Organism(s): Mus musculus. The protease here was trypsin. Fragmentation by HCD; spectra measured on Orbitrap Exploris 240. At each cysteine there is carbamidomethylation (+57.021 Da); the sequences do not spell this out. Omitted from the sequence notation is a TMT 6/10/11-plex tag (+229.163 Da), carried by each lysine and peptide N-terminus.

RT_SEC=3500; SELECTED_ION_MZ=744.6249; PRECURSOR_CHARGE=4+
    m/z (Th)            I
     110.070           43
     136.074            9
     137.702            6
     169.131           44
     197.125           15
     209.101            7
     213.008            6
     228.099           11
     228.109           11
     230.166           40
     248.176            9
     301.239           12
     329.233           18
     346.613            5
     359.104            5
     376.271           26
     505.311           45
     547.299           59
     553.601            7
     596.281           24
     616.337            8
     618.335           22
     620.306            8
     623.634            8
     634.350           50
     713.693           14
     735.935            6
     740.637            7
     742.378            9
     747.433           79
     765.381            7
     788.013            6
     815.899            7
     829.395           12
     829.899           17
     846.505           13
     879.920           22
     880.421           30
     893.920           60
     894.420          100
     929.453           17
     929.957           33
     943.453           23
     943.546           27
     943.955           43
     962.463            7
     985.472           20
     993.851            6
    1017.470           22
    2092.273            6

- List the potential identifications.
  1) VW(+31.99)AHYEERPVEEVM(+15.99)PVLEEK (prob. 0.90)

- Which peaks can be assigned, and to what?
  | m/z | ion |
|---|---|
| 110.070 | imm H |
| 136.074 | imm Y |
| 169.131 | int. PV-CO |
| 197.125 | int. PV |
| 209.101 | int. AH |
| 230.166 | tag ion |
| 301.239 | a1 |
| 329.233 | b1 |
| 376.271 | y1 |
| 505.311 | y2 |
| 547.299 | b2 |
| 596.281 | b12+++ |
| 616.337 | y3-H2O |
| 618.335 | b3 |
| 634.350 | y3 |
| 747.433 | y4 |
| 829.395 | b11++ |
| 829.899 | b11++ isotope |
| 846.505 | y5 |
| 893.920 | b12++ |
| 894.420 | b12++ isotope |
| 943.453 | b13++ |
| 943.546 | y6 |
| 943.955 | b13++ isotope |

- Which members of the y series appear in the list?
  y1, y2, y3, y4, y5 and y6.